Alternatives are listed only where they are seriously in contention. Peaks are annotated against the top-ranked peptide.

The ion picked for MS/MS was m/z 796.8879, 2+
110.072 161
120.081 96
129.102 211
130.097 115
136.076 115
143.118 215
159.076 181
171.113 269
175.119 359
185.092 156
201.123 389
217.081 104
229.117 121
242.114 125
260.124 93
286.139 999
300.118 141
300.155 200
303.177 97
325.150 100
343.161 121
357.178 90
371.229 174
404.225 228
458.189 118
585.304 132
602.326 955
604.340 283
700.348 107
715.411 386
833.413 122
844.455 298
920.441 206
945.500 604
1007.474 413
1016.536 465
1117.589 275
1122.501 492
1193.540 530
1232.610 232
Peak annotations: y5 at 602.33, y8 at 945.50, y9 at 1016.54, y6 at 715.41, y1 at 175.12, y7 at 844.46, y10 at 1117.59, y11 at 1232.61, b2 at 159.08, y5-NH3 at 585.30, b3-H2O at 242.11, b4-H2O at 343.16, b5-H2O at 458.19, int. TD at 217.08, b3 at 260.12
Sequences that fit:
1) TGTTDTATELPQTTR, 0.99
Modified residues: none
Elemental formula: C64H109N19O28
Monoisotopic mass: 1591.7689 Da
Intensity explained: 42%
Backbone bonds with an ion: 10 of 14
Neutral mass: 1591.761 Da
Order not shown by the fragments: T1-G2, P11-T14

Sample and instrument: Species: Drosophila melanogaster. Protease used: trypsin. How were the spectra acquired? On Q Exactive, using HCD.